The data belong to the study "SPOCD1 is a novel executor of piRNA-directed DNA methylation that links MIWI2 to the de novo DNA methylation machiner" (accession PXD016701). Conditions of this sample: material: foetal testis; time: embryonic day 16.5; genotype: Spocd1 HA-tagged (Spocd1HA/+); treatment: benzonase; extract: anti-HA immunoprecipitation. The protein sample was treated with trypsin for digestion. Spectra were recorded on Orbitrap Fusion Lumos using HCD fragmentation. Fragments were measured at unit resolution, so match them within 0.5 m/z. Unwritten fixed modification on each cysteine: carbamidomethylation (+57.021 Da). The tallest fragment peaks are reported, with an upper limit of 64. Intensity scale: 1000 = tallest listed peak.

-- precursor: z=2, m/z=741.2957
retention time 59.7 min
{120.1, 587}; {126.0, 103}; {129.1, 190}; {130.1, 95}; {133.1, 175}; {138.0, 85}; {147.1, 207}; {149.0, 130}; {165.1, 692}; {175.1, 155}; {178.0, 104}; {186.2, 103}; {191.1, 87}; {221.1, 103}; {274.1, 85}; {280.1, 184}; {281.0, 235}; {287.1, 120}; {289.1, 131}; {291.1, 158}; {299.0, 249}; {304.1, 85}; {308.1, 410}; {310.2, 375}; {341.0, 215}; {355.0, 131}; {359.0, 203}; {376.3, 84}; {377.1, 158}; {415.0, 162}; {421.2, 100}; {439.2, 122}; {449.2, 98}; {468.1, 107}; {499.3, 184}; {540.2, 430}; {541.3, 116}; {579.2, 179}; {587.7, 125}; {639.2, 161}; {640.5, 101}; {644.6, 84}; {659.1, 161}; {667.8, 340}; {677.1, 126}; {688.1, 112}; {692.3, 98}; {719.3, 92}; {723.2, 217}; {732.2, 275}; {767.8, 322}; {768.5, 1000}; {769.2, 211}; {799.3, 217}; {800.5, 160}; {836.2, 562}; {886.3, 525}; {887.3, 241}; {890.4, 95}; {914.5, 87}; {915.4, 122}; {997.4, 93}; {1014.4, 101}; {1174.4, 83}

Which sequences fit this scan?
1) FCCQSCVTEYK (prob. 99%)

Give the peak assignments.
y1 (147.1), y2 (310.2), y3 (439.2), y4 (540.2), y5 (639.2), y6 (799.3), y7 (886.3), y8 (1014.4), y9 (1174.4), y9++ (587.7), y10++ (667.8), b2 (308.1), b3 (468.1), y1-H2O (129.1), y3-H2O (421.2), y8-NH3 (997.4), a2 (280.1), parent-H2O++ (732.2), y4 M+1 (541.3), y7 M+1 (887.3)

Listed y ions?
y1, y2, y3, y4, y5, y6, y7, y8, y9 and y10.

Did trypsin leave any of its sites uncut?
No missed cleavages.